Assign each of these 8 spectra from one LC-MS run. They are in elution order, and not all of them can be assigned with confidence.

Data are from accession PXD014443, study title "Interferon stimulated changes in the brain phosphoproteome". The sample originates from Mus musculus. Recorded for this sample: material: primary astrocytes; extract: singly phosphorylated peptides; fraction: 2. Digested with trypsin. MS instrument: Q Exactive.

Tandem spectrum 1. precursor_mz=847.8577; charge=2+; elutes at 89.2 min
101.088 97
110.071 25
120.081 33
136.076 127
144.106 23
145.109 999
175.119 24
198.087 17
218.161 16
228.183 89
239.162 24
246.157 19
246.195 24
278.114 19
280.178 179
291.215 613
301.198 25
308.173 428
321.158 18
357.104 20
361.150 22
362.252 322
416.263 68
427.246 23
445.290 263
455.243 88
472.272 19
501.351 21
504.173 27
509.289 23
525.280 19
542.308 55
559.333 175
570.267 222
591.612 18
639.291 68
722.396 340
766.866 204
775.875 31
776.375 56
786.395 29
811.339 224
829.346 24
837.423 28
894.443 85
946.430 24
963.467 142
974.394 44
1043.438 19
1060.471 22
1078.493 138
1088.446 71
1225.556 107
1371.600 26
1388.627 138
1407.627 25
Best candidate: (+144.10)-YFDS(+79.97)GDYNM(+15.99)AK(+144.10) (near certain, 99%)
Elemental formula: C66[13C]6H104N15[15N]2O26PS
Mass error: +4.1 ppm
Matched intensity: 73%
Stretches of unproven order: S4-D6, Y7-N8
Assigned peaks:
- 291.22: y1 +K(+144.10)
- 362.25: y2 +A
- 509.29: y3 +M(+15.99)
- 786.40: y5 +YN
- 308.17: b1 +(+144.10)-Y
- 455.24: b2 +F
- 570.27: b3 +D
- 445.29: y3-CH4SO
- 559.33: y4-CH4SO
- 722.40: y5-CH4SO
- 837.42: y6-CH4SO
- 894.44: y7-CH4SO
- 639.29: b4-H3PO4
- 811.34: b6-H3PO4
- 974.39: b7-H3PO4
- 1088.45: b8-H3PO4
- 280.18: a1
- 427.25: a2
- 278.11: int(YN)
- 120.08: F immonium
- 136.08: Y immonium
- 145.11: whole tag

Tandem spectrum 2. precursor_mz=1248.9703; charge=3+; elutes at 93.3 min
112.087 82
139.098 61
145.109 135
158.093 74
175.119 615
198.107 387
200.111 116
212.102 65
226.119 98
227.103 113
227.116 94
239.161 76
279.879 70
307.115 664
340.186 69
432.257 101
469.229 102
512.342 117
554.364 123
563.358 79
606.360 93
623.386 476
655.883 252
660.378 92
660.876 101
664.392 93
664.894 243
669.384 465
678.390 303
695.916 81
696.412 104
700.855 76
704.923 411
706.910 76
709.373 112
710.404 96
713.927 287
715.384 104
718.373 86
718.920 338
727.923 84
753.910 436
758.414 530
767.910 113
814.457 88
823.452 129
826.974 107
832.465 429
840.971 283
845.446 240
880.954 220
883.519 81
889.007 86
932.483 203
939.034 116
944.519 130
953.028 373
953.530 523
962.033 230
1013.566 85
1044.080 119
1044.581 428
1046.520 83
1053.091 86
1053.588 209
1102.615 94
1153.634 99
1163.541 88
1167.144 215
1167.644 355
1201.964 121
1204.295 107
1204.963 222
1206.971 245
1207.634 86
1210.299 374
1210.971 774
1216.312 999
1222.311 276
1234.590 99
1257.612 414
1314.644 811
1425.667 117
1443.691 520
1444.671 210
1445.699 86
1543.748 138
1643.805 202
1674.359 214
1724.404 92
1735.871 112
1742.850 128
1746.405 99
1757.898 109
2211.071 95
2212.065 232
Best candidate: (+144.10)-RPRS(+79.97)PGSNSK(+144.10)VPEIEVTVEGPNNSSPQTSAVR (likely, 75%) or (+144.10)-RPRSPGSNS(+79.97)K(+144.10)VPEIEVTVEGPNNSSPQTSAVR (long shot, 15%) or (+144.10)-RPRSPGS(+79.97)NSK(+144.10)VPEIEVTVEGPNNSSPQTSAVR (long shot, 10%)
Assigned peaks, taking the likeliest candidate:
- 175.12: y1 +R
- 432.26: y4 +SAV
- 758.41: y7 +PQT
- 845.45: y8 +S
- 932.48: y9 +S
- 1046.52: y10 +N
- 1257.61: y12 +PN
- 1314.64: y13 +G
- 1443.69: y14 +E
- 1643.81: y16 +TV
- 1742.85: y17 +V
- 2211.07: y21
- 554.36: b3 +(+144.10)-RPR
- 1163.54: b9
- 718.37: b10++ +K(+144.10)
- 767.91: b11++ +V
- 880.95: b13++ +PE
- 158.09: y1-NH3
- 1425.67: y14-H2O
- 623.39: b4-H3PO4
- 669.38: b10-H3PO4++
- 709.37: b10-H2O++
- 718.92: b11-H3PO4++
- 953.03: b15-H3PO4++
- 1053.09: b17-H3PO4++
- 1102.62: b18-H3PO4++
- 1167.14: b19-H3PO4++
- 1207.63: b19-NH3++
- 1216.31: parent-H3PO4+++
- 340.19: int(PEI)
- 469.23: int(PEIE)
- 715.38: int(PGSNSK(+144.10))
- 112.09: R-NH3 immonium
- 145.11: whole tag
- 953.53: b15-H3PO4++ iso1
- 1053.59: b17-H3PO4++ iso1
- 1167.64: b19-H3PO4++ iso1
- 2212.07: y21 iso1

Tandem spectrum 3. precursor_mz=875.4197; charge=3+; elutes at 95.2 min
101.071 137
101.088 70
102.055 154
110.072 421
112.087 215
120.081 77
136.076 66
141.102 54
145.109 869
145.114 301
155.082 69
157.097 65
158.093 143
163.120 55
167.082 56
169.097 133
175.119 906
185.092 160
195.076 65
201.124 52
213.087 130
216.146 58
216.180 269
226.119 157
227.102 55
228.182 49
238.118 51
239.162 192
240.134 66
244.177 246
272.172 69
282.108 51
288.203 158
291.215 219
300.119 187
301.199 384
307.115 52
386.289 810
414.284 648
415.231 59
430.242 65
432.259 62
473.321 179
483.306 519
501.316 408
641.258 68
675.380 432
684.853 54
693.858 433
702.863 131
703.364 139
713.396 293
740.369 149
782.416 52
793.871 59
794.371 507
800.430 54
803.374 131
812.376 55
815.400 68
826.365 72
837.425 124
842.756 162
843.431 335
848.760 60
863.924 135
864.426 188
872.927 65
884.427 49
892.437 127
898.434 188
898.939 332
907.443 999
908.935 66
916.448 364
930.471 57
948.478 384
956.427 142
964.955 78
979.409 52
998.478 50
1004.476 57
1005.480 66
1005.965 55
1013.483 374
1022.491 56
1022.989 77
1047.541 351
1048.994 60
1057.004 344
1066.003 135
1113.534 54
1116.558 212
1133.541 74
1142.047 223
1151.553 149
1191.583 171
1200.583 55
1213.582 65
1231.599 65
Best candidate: (+144.10)-VGLSPDSPAGDRNS(+79.97)VGSEGSVGSIR (very likely, 90%) or (+144.10)-VGLSPDS(+79.97)PAGDRNSVGSEGSVGSIR (long shot, 10%)
Elemental formula: C101[13C]3H175N33[15N]O43P
Mass error: +0.5 ppm
Matched intensity: 67%
Stretches of unproven order: P5-D6, P8-S14, G16-E18, G19-V21, G22-S23
Assigned peaks, taking the likeliest candidate:
- 175.12: y1 +R
- 288.20: y2 +I
- 432.26: y4 +GS
- 675.38: y7 +GSV
- 948.48: y10 +GSE
- 1047.54: y11 +V
- 956.43: y19++
- 244.18: b1 +(+144.10)-V
- 301.20: b2 +G
- 414.28: b3 +L
- 501.32: b4 +S
- 713.40: b6 +PD
- 800.43: b7 +S
- 158.09: y1-NH3
- 415.23: y4-NH3
- 930.47: y10-H2O
- 1116.56: y12-H3PO4
- 693.86: y14-H3PO4++
- 815.40: y17-H3PO4++
- 863.92: y18-H3PO4++
- 907.44: y19-H3PO4++
- 964.96: y20-H3PO4++
- 1013.48: y21-H3PO4++
- 1057.00: y22-H3PO4++
- 1113.53: y23-H3PO4++
- 1142.05: y24-H3PO4++
- 483.31: b4-H2O
- 782.42: b7-H2O
- 740.37: b14-H3PO4++
- 998.48: b20-H3PO4++
- 216.18: a1
- 386.29: a3
- 473.32: a4
- 842.76: parent-H3PO4+++
- 141.10: int(PA-CO)
- 157.10: int(VG)
- 167.08: int(SP-H2O)
- 169.10: int(PA)
- 185.09: int(SP)
- 201.12: int(LS)
- 213.09: int(PD)
- 226.12: int(PAG)
- 282.11: int(SPD-H2O)
- 300.12: int(SPD)
- 102.06: E immonium
- 112.09: R-NH3 immonium
- 145.11: whole tag
- 864.43: y18-H3PO4++ iso1

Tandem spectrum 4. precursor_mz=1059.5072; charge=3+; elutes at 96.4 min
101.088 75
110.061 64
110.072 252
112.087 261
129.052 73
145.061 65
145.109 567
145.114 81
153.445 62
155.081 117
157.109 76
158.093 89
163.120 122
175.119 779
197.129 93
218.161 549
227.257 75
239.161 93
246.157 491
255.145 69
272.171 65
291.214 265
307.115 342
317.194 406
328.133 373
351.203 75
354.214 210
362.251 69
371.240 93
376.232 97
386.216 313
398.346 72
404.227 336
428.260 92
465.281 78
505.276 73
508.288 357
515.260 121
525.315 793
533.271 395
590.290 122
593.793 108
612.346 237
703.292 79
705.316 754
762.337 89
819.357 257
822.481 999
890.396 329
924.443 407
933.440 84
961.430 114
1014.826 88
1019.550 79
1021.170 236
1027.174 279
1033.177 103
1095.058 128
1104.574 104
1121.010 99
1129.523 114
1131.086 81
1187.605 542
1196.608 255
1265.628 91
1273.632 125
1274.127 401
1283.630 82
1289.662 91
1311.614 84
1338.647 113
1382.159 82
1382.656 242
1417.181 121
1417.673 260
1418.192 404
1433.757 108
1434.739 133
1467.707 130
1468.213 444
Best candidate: (+144.10)-TASEGDGGAAGGAGTAGGRPMSVAGS(+79.97)PLSPGPVR (very likely, 90%)
Elemental formula: C124[13C]3H211N41[15N]O49PS
Mass error: +5.0 ppm
Matched intensity: 62%
Stretches of unproven order: G11-S26, P27-L28, P32-V33
Assigned peaks:
- 175.12: y1 +R
- 371.24: y3 +PV
- 428.26: y4 +G
- 525.32: y5 +P
- 612.35: y6 +S
- 822.48: y8 +PL
- 246.16: b1 +(+144.10)-T
- 317.19: b2 +A
- 404.23: b3 +S
- 533.27: b4 +E
- 590.29: b5 +G
- 705.32: b6 +D
- 762.34: b7 +G
- 819.36: b8 +G
- 890.40: b9 +A
- 961.43: b10 +A
- 157.11: y1-H2O
- 158.09: y1-NH3
- 354.21: y3-NH3
- 508.29: y5-NH3
- 1433.76: y15-H3PO4
- 1095.06: y25-H3PO4++
- 1187.61: y28-H3PO4++
- 1273.63: y30-H3PO4++
- 1417.18: y33-H3PO4++
- 386.22: b3-H2O
- 515.26: b4-H2O
- 218.16: a1
- 376.23: a3
- 505.28: a4
- 933.44: a10
- 155.08: int(PG)
- 197.13: int(PV)
- 351.20: int(PGPV)
- 112.09: R-NH3 immonium
- 145.11: whole tag
- 1417.67: y33-H3PO4++ iso1

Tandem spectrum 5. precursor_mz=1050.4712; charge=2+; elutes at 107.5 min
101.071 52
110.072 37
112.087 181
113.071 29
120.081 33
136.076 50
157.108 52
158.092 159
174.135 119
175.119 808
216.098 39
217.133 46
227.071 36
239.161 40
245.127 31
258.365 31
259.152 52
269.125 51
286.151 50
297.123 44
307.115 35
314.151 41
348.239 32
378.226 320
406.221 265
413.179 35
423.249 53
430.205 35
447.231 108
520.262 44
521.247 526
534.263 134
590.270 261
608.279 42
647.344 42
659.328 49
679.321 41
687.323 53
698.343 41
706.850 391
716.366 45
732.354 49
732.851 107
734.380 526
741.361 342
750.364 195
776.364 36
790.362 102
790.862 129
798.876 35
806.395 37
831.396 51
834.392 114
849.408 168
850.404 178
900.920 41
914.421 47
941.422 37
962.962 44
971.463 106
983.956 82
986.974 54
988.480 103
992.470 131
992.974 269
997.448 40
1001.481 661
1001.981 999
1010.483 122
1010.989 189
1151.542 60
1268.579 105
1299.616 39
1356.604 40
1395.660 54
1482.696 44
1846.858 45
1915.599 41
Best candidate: (+144.10)-GGFDS(+79.97)PFYRDSLSGSQR (near certain, 99%)
Elemental formula: C85[13C]3H131N25[15N]O32P
Mass error: +2.2 ppm
Matched intensity: 75%
Stretches of unproven order: G1-G2, P6-R9, G14-Q16
Assigned peaks:
- 175.12: y1 +R
- 447.23: y4 +GSQ
- 534.26: y5 +S
- 647.34: y6 +L
- 734.38: y7 +S
- 849.41: y8 +D
- 706.85: y12++
- 259.15: b2 +(+144.10)-GG
- 406.22: b3 +F
- 521.25: b4 +D
- 157.11: y1-H2O
- 158.09: y1-NH3
- 286.15: y2-NH3
- 430.21: y4-NH3
- 716.37: y7-H2O
- 831.40: y8-H2O
- 988.48: y9-NH3
- 1151.54: y10-NH3
- 1395.66: y12-NH3
- 698.34: y12-NH3++
- 741.36: y13-H3PO4++
- 798.88: y14-H3PO4++
- 900.92: y16-H3PO4++
- 590.27: b5-H3PO4
- 687.32: b6-H3PO4
- 834.39: b7-H3PO4
- 997.45: b8-H3PO4
- 1268.58: b10-H3PO4
- 914.42: b16-H3PO4++
- 174.14: a1
- 378.23: a3
- 1001.48: parent-H3PO4++
- 216.10: int(SQ)
- 217.13: int(PF-CO)
- 245.13: int(PF)
- 679.32: int(PFYRD)
- 101.07: Q immonium
- 112.09: R-NH3 immonium
- 120.08: F immonium
- 136.08: Y immonium
- 850.40: y8 iso1
- 1001.98: parent-H3PO4++ iso1

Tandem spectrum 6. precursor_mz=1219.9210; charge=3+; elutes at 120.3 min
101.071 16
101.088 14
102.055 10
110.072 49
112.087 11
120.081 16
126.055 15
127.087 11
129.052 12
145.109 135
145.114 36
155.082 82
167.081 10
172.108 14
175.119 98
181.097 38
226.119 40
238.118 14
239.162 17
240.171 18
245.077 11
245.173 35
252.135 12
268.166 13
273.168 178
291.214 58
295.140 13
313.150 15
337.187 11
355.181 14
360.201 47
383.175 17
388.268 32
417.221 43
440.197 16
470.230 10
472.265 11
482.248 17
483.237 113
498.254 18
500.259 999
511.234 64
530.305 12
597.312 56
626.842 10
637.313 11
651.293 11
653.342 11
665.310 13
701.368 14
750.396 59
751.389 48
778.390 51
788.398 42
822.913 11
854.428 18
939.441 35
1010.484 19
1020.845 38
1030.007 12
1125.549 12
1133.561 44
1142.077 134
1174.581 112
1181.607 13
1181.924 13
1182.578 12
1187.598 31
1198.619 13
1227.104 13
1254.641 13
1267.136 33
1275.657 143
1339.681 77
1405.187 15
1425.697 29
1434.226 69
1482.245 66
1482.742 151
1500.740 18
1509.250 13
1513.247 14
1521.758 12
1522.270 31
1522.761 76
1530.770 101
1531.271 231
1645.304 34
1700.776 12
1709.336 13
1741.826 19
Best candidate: (+144.10)-QSGT(+79.97)PPGMGAPGIPGASIVGGAGGREPSTTSGGGQLNR (very likely, 90%)
Elemental formula: C145[13C]3H246N48[15N]O55PS
Mass error: -2.1 ppm
Matched intensity: 76%
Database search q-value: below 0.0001
Stretches of unproven order: P6-M8, G9-A10, P11-G12, P14-G21, A22-E26, P27-T30, Q35-N37
Assigned peaks:
- 175.12: y1 +R
- 530.31: y4 +QLN
- 701.37: y7 +GGG
- 788.40: y8 +S
- 1174.58: y12
- 822.91: y17++
- 1142.08: y25++
- 1198.62: y26++ +I
- 1275.66: y28++ +PG
- 1339.68: y30++ +GA
- 1482.25: y33++ +PGM
- 1530.77: y34++ +P
- 273.17: b1 +(+144.10)-Q
- 360.20: b2 +S
- 417.22: b3 +G
- 778.39: y16-H2O++
- 1741.83: y19-NH3
- 1133.56: y25-NH3++
- 1267.14: y28-NH3++
- 1521.76: y34-H2O++
- 500.26: b4-H3PO4
- 597.31: b5-H3PO4
- 751.39: b7-H3PO4
- 939.44: b9-H3PO4
- 1010.48: b10-H3PO4
- 245.17: a1
- 127.09: int(PG-CO)
- 155.08: int(PG)
- 226.12: int(GAP)
- 252.14: int(PPG)
- 268.17: int(PGI)
- 313.15: int(PGAS)
- 383.18: int(PPGM)
- 440.20: int(PPGMG)
- 511.23: int(PPGMGA)
- 101.07: Q immonium
- 102.06: E immonium
- 112.09: R-NH3 immonium
- 145.11: whole tag
- 1482.74: y33++ iso1
- 1522.27: y34-H2O++ iso1
- 1522.76: y34-H2O++ iso2
- 1531.27: y34++ iso1

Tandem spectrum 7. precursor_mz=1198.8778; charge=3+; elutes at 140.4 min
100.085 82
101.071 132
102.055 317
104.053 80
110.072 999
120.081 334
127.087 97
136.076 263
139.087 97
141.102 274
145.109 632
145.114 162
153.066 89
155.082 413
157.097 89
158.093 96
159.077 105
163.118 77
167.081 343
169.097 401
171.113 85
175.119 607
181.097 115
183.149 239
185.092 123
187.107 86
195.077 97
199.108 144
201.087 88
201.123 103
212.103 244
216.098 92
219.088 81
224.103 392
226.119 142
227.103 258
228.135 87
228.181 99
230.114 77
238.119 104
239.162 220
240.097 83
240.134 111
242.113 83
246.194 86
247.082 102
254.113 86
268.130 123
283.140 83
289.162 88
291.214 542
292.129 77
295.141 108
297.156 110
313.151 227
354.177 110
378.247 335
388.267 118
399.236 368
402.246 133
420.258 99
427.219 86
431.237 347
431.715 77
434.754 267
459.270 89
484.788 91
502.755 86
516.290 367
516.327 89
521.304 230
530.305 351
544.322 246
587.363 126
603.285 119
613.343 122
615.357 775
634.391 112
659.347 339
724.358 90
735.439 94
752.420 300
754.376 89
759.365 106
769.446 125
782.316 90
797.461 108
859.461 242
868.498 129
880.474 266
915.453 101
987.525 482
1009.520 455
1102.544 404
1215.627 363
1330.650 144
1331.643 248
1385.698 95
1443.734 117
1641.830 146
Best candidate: (+144.10)-VTNGVHQEPNTGS(+79.97)SPGS(+79.97)PTLDIDQSIEQLNR (long shot, 30%) or (+144.10)-VTNGVHQEPNT(+79.97)GSSPGS(+79.97)PTLDIDQSIEQLNR (long shot, 20%) or (+144.10)-VTNGVHQEPNTGSS(+79.97)PGS(+79.97)PTLDIDQSIEQLNR (long shot, 20%) or (+144.10)-VTNGVHQEPNTGS(+79.97)S(+79.97)PGSPTLDIDQSIEQLNR (long shot, 15%)
Assigned peaks, taking the likeliest candidate:
- 175.12: y1 +R
- 289.16: y2 +N
- 402.25: y3 +L
- 530.31: y4 +Q
- 659.35: y5 +E
- 859.46: y7 +SI
- 987.53: y8 +Q
- 1102.54: y9 +D
- 1215.63: y10 +I
- 1330.65: y11 +D
- 1443.73: y12 +L
- 1641.83: y14 +PT
- 459.27: b3 +(+144.10)-VTN
- 516.29: b4 +G
- 615.36: b5 +V
- 752.42: b6 +H
- 880.47: b7 +Q
- 1009.52: b8 +E
- 158.09: y1-NH3
- 724.36: b13-H3PO4++
- 587.36: a5
- 224.10: int(SPG-H2O)
- 242.11: int(SPG)
- 295.14: int(PNT-H2O)
- 313.15: int(PNT)
- 427.22: int(PTLD)
- 101.07: Q immonium
- 102.06: E immonium
- 110.07: H immonium
- 145.11: whole tag

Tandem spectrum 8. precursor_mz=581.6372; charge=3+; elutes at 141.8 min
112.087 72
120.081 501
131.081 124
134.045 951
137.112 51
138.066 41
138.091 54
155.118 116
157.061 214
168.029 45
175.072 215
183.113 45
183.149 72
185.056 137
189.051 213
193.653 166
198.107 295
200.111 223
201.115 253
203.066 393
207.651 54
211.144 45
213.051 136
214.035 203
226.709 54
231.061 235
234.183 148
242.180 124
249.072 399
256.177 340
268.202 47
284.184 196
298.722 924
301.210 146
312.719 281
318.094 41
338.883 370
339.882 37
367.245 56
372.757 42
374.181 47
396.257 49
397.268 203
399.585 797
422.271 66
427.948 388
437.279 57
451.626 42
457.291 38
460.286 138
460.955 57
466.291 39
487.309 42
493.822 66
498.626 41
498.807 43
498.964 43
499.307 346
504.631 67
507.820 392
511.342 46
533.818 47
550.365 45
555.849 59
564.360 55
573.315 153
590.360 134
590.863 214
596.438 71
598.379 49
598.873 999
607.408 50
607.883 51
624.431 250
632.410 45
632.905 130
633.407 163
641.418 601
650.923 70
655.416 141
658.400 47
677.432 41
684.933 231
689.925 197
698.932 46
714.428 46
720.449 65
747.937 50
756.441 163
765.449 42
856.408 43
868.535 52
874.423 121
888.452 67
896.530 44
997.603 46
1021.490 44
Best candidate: (+144.10)-RLPIFSRLS(+79.97)ISDD (near certain, 98%)
Elemental formula: C71[13C]3H124N20[15N]O25P
Mass error: +0.7 ppm
Matched intensity: 39%
Stretches of unproven order: F5-R7, S9-S11
Assigned peaks:
- 134.05: y1 +D
- 249.07: y2 +D
- 301.21: b1 +(+144.10)-R
- 207.65: b2++ +L
- 511.34: b3 +P
- 256.18: b3++
- 624.43: b4 +I
- 312.72: b4++
- 507.82: b7++ +FSR
- 564.36: b8++ +L
- 231.06: y2-H2O
- 318.09: y3-H2O
- 874.42: y8-H3PO4
- 1021.49: y9-H3PO4
- 397.27: b2-NH3
- 607.41: b4-NH3
- 997.60: b7-NH3
- 499.31: b7-NH3++
- 555.85: b8-NH3++
- 598.87: b9-H3PO4++
- 655.42: b10-H3PO4++
- 698.93: b11-H3PO4++
- 756.44: b12-H3PO4++
- 596.44: a4
- 714.43: int(PIFSRL)
- 112.09: R-NH3 immonium
- 120.08: F immonium